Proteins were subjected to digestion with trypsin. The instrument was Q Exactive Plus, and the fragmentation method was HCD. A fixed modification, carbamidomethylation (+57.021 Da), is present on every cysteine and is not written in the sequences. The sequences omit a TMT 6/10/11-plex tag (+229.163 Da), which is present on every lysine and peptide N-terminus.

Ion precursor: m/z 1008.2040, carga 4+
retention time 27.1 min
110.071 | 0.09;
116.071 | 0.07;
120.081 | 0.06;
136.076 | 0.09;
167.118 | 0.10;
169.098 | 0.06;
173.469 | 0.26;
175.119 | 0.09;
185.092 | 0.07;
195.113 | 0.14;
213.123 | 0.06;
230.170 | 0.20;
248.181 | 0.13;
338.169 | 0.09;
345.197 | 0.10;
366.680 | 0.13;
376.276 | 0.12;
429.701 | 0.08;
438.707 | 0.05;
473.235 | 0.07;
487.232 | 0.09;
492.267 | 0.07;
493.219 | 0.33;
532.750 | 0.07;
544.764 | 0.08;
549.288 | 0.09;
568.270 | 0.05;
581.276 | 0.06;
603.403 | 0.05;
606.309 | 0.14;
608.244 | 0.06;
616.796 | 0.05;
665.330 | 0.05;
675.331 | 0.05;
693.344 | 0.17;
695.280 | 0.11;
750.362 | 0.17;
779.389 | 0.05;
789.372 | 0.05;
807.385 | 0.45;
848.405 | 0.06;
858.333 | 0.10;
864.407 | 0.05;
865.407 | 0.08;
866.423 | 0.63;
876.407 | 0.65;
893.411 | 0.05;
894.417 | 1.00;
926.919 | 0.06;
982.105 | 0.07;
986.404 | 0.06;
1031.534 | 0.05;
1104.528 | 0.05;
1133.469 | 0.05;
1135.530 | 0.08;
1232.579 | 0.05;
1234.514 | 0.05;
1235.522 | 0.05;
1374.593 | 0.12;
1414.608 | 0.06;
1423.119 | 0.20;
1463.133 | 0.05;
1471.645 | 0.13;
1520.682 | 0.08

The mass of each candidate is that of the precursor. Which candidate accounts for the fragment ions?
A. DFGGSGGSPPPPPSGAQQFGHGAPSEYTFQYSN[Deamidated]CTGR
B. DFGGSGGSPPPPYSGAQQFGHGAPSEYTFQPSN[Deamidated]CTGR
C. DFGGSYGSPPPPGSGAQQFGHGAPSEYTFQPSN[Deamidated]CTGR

A fits best. Matched ions (b and y): 18 for A, 15 for B and 9 for C.

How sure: firm, 98%
Peak identities: 175.12 -> y1, 493.22 -> y4, 608.24 -> y5, 695.28 -> y6, 986.40 -> y8, 1133.47 -> y9, 1234.51 -> y10, 1374.59 -> y25++, 1423.12 -> y26++, 1471.65 -> y27++, 345.20 -> b1, 492.27 -> b2, 549.29 -> b3, 606.31 -> b4, 693.34 -> b5, 750.36 -> b6, 807.39 -> b7, 894.42 -> b8, 1414.61 -> y26-NH3++, 1463.13 -> y27-NH3++, 675.33 -> b5-H2O, 789.37 -> b7-H2O, 876.41 -> b8-H2O, 779.39 -> a7, 866.42 -> a8, 167.12 -> PP-CO internal, 169.10 -> AP internal, 185.09 -> SP internal, 195.11 -> PP internal, 110.07 -> Imm-H, 120.08 -> Imm-F, 136.08 -> Imm-Y, 230.17 -> cleaved tag, 1235.52 -> y10 13C